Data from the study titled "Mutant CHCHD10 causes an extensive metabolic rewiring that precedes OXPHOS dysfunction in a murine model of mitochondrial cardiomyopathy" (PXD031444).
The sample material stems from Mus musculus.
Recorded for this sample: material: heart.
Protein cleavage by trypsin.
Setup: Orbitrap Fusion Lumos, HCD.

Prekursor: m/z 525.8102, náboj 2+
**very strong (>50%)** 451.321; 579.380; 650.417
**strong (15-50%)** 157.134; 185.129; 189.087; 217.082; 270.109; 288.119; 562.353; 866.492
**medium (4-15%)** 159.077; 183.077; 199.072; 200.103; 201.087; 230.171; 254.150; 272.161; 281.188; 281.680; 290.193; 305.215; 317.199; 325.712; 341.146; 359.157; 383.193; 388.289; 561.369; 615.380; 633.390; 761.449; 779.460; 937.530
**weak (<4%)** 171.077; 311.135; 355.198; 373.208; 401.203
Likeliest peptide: IASEAQK(tmtpro)
How sure: 80%
Lower-ranked matches: LASEAQK(tmtpro) (15%)
Precursor neutral mass: 1049.606 Da
Ion assignments for the leading candidate:
y1	451.32
y2	579.38
y3	650.42
y4	779.46
y5	866.49
y6	937.53
b2	185.13
b3	272.16
b4	401.20
y2-H2O	561.37
y2-NH3	562.35
y3-NH3	633.39
y4-H2O	761.45
b3-H2O	254.15
b4-H2O	383.19
a2	157.13
a4	373.21
internal AS	159.08
internal EA-H2O	183.08
internal SE-CO	189.09
internal SE-H2O	199.07
internal AQ	200.10
internal EA	201.09
internal SE	217.08
internal ASE-H2O	270.11
internal ASE	288.12
internal ASEA	359.16
cleaved tag	305.22